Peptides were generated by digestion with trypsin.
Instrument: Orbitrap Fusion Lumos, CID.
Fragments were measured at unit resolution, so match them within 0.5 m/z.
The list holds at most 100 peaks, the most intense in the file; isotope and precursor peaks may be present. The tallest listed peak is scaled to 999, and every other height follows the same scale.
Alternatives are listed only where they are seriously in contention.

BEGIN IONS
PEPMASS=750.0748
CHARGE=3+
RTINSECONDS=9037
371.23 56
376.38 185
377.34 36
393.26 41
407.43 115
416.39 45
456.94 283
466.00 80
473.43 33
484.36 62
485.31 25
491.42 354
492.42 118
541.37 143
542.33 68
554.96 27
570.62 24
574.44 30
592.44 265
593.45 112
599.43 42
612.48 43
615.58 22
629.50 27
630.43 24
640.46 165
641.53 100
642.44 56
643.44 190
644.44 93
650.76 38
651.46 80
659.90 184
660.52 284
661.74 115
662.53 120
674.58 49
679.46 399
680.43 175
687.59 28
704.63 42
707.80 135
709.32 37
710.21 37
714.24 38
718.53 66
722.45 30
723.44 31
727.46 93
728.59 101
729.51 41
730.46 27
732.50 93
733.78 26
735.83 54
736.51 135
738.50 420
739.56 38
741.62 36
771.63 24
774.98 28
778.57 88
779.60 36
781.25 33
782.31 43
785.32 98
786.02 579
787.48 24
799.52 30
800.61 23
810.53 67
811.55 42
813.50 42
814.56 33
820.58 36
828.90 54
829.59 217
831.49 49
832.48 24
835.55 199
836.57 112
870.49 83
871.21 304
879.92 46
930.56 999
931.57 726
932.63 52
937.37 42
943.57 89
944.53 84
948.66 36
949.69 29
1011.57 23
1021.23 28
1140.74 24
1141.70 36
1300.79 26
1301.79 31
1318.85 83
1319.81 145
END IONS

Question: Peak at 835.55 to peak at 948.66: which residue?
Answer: The gap amounts to 113.11; the matching residue is leucine or isoleucine (L/I) at residue mass 113.08.

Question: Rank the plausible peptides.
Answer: [+229.1629]-SPGQMTVPLC[+57.0215]IGVSTDK[+229.1629]
Chance of being right: 99%

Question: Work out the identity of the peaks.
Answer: 376.38 is y1, 491.42 is y2, 592.44 is y3, 679.46 is y4, 778.57 is y5, 835.55 is y6, 948.66 is y7, 554.96 is y8^2, 1318.85 is y10, 659.90 is y10^2, 599.43 is b4, 831.49 is b6, 930.56 is b7, 1140.74 is b9, 707.80 is b11^2, 574.44 is y3-18, 813.50 is b6-18, 870.49 is b15-18^2, 377.34 is y1 iso1, 492.42 is y2 iso1, 593.45 is y3 iso1, 680.43 is y4 iso1, 779.60 is y5 iso1, 832.48 is b6 iso1, 836.57 is y6 iso1, 931.57 is b7 iso1

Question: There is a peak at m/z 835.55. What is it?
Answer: You are looking at y6 at m/z 835.55, which corresponds to the last 6 residues (GVSTDK), charge 1+.

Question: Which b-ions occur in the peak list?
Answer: b4, b6, b7, b9 and b11.

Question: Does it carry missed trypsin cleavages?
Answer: No site was missed.